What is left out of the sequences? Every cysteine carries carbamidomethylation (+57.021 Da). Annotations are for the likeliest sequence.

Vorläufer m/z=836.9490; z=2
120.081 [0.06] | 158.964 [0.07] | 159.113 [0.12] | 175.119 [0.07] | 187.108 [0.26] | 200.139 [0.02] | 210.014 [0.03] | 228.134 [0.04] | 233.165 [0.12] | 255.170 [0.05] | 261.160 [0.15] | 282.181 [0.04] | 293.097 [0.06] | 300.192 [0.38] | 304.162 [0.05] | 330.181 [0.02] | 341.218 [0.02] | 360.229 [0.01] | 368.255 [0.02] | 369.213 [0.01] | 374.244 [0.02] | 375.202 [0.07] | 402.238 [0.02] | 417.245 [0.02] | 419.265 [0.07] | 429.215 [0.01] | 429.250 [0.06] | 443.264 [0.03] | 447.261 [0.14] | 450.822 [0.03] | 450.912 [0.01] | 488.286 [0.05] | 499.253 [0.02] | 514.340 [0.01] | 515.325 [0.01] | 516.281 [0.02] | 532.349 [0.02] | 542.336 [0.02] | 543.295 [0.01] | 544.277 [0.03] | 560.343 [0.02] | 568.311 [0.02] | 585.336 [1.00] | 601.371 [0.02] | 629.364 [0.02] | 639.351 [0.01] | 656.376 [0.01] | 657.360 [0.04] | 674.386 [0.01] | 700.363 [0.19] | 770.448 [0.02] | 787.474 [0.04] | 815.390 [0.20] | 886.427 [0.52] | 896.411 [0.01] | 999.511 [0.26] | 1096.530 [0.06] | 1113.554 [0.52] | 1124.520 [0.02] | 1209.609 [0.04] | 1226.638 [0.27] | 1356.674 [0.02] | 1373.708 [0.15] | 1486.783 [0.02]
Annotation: 585.336 y_5 | 1113.554 y_10 | 886.427 y_8 | 300.192 b_3 | 1226.638 y_11 | 999.511 y_9 | 187.108 b_2 | 815.390 y_7 | 700.363 y_6 | 261.160 int. LF | 1373.708 y_12 | 447.261 b_4 | 159.113 a_2 | 233.165 int. LF-CO | 375.202 int. FLN | 175.119 y_1 | 419.265 a_4 | 1096.530 y_10-NH3 | 429.250 b_4-H2O | 120.081 Imm-F | 304.162 y_2 | 488.286 y_4 | 282.181 b_3-H2O | 228.134 int. LN | 657.360 b_6-NH3 | 787.474 b_7 | 1209.609 y_11-NH3 | 200.139 int. LN-CO | 532.349 a_5 | 542.336 b_5-H2O | 1356.674 y_12-NH3 | 560.343 b_5 | 341.218 int. LNL | 1486.783 y_13 | 374.244 int. LFL | 770.448 b_7-NH3 | 568.311 y_5-NH3 | 417.245 y_3 | 360.229 int. VLF | 656.376 b_6-H2O | 674.386 b_6
Top hit: SVLFLNLADDPAIER
Probability correct: 99%
Chemical formula: C75H121N19O24 | Calculated mass: 1671.8832 Da | Bond coverage: 13 of 14 | Source protein: A-type ATP synthase subunit B (atpB, A0A060HSU8) | Location: 212-226 | Observed mass: 1671.883 Da | Residues the ladder does not order: S1-V2

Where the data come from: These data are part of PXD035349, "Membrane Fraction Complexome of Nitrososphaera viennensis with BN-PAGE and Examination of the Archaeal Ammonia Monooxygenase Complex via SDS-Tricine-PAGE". The sample analysed here came from Nitrososphaera viennensis EN76. The study characterises the membrane protein complexes of the ammonia-oxidizing archaeon Nitrososphaera viennensis to determine the subunit composition of the ammonia monooxygenase (AMO) complex. Membrane proteins from bioreactor-grown cells were separated by blue native PAGE, and gel bands were analysed by proteomics. The main AMO band was further resolved by SDS-Tricine-PAGE, and an AmoC band was digested with trypsin, chymotrypsin or GluC to distinguish AmoC homologs. Recorded for this sample: strain: EN76; material: membrane fraction; medium: freshwater medium with ammonium chloride and pyruvate; setting: continuous bioreactor culture; extract: n-dodecyl-beta-D-maltoside solubilised membrane proteins, gel bands. Proteins were cut into peptides with trypsin. The instrument used was Q Exactive HF. Multiply charged fragments may be listed at their singly charged m/z, since the data were charge-deconvoluted.